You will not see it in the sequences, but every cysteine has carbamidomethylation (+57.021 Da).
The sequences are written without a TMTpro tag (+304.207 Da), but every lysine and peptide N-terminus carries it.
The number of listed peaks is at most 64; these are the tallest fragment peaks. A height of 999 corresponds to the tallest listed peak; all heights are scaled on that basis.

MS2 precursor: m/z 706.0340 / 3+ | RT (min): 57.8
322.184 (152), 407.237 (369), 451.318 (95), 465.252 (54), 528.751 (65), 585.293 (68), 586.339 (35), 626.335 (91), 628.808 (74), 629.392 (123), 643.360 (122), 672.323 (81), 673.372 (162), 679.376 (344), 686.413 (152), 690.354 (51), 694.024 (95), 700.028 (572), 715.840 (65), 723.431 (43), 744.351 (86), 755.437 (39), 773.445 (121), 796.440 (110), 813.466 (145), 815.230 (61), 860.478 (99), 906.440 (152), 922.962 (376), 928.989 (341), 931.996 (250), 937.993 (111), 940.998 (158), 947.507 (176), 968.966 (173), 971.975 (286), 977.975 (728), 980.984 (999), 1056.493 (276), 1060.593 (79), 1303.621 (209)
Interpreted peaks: 586.34 = y5, 643.36 = y6 +G, 322.18 = y6^2, 813.47 = y8 +GL, 407.24 = y8^2, 1056.49 = y9 +Y[Phospho], 528.75 = y9^2, 585.29 = y10^2 +L, 628.81 = y11^2 +S, 672.32 = y12^2 +S, 715.84 = y13^2 +S, 744.35 = y14^2 +G, 629.39 = b4, 686.41 = b5 +G, 773.45 = b6 +S, 860.48 = b7 +S, 947.51 = b8 +S, 1060.59 = b9 +L, 1303.62 = b10 +Y[Phospho], 922.96 = b16^2, 626.34 = y6-NH3, 796.44 = y8-NH3, 755.44 = b6-H2O, 673.37 = precursor-H3PO4^3, 700.03 = precursor-H2O^3
Proposed sequence: PGGLGSSSLY[Phospho]GLGASRPR
Confidence: high, 99%
Next best: none in contention
Modified residues: phosphorylation on Y10
Elemental formula: C82[13C]7H148N25[15N]2O30P
Bond coverage: 10 of 17
Species: Homo sapiens
Observed mass: 2115.080 Da

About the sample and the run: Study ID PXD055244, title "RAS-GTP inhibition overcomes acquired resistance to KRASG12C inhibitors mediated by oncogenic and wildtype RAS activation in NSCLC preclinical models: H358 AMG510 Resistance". Sample source (organism): Homo sapiens. Urea lysis, reduction/alkylation, trypsin digestion, TMTpro labelling; pTyr immunoprecipitation or high-pH reversed-phase fractionation with IMAC phosphopeptide enrichment; nanoLC-MS/MS on a Q Exactive HF-X, top-20 DDA. Conditions of this sample: strain: NCI-H358; material: cells; mixed: parental and AMG510-resistant cells, untreated or AMG510-treated, 3 replicates each. For digestion, trypsin was used.